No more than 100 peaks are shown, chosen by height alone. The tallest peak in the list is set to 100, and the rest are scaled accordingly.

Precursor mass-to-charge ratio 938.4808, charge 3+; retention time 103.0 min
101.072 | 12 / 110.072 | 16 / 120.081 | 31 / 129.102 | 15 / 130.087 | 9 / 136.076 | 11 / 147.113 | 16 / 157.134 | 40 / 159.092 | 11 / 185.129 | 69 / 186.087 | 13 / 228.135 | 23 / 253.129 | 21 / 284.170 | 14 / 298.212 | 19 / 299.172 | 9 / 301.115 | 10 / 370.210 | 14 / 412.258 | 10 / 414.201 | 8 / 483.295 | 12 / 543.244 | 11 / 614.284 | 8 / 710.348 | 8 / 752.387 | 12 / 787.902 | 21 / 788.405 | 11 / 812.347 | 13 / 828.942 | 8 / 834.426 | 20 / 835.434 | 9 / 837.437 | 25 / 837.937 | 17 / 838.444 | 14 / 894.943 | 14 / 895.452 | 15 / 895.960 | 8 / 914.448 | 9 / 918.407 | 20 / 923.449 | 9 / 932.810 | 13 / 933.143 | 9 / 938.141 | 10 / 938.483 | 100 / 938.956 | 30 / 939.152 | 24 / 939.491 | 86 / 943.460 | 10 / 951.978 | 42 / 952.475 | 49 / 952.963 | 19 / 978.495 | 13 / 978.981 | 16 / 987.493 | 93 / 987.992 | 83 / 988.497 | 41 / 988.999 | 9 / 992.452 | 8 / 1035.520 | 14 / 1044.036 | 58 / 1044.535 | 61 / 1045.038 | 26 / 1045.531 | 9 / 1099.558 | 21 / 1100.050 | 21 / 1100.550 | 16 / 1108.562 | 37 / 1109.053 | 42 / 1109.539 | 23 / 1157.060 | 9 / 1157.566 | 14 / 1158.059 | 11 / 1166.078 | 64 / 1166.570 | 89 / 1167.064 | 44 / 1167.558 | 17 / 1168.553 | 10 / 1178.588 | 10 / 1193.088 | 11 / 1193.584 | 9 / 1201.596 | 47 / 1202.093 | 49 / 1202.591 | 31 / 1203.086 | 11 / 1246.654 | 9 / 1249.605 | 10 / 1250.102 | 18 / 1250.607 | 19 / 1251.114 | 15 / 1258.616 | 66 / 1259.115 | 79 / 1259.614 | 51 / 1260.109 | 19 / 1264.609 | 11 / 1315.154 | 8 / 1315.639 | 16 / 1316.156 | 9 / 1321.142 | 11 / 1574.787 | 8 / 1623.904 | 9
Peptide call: ALINADELANDVAGAEALLDRHQEHK - very high, 99%
Chemical formula: C119H193N37O42 | Theoretical neutral mass: 2812.4104 Da | Mass error: +3.6 ppm | Intensity explained: 78% | Bonds covered: 16 of 25 | Source protein: Spectrin alpha chain, non-erythrocytic 1 (Sptan1, P16546) | Protein positions: 382-407 | Taxon: Mus musculus | Observed mass: 2812.421 Da | Residues whose order the peaks leave open: A1-L2, G14-E16, A17-D20, R21-E24
Peak labels: 101.07 immonium Q | 110.07 immonium H | 129.10 y1-H2O | 130.09 y1-NH3 | 147.11 y1 | 157.13 a2 | 185.13 b2 | 186.09 int NA | 228.14 int IN | 284.17 y2 | 298.21 b3 | 299.17 int INA | 301.12 int NAD | 412.26 b4 | 414.20 int INAD | 483.30 b5 | 710.35 b7-NH3 | 752.39 y13++ | 787.90 y14++ | 788.41 y14++ 13C | 828.94 y15-NH3++ | 834.43 y6 | 835.43 y6 13C | 837.44 y15++ | 837.94 y15++ 13C | 838.44 y15++ 13C2 | 894.94 y16++ | 895.45 y16++ 13C | 895.96 y16++ 13C2 | 938.48 precursor+++ | 943.46 y17-NH3++ | 951.98 y17++ | 952.48 y17++ 13C | 978.50 y18-H2O++ | 978.98 y18-NH3++ | 987.49 y18++ | 987.99 y18++ 13C | 988.50 y18++ 13C2 | 989.00 y18++ 13C3 | 1035.52 y19-NH3++ | 1044.04 y19++ | 1044.54 y19++ 13C | 1045.04 y19++ 13C2 | 1045.53 y19++ 13C3 | 1099.56 y20-H2O++ | 1100.05 y20-H2O++ 13C | 1100.55 y20-H2O++ 13C2 | 1108.56 y20++ | 1157.06 y21-H2O++ | 1157.57 y21-H2O++ 13C | 1158.06 y21-H2O++ 13C2 | 1166.08 y21++ | 1166.57 y21++ 13C | 1167.06 y21++ 13C2 | 1167.56 y21++ 13C3 | 1201.60 y22++ | 1202.09 y22++ 13C | 1202.59 y22++ 13C2 | 1203.09 y22++ 13C3 | 1246.65 y10 | 1249.61 y23-H2O++ | 1250.10 y23-NH3++ | 1250.61 y23-NH3++ 13C | 1251.11 y23-NH3++ 13C2 | 1258.62 y23++ | 1259.12 y23++ 13C | 1259.61 y23++ 13C2 | 1260.11 y23++ 13C3 | 1315.15 y24++ | 1574.79 y14

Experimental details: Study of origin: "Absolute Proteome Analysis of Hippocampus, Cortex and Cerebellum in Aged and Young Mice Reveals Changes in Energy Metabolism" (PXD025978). Sample from Mus musculus. Sample details: strain: C57BL/10J; extract: SDS lysate, MED FASP LysC and trypsin digest. The proteins had been digested by trypsin. Recorded with HCD fragmentation (instrument: Q Exactive HF).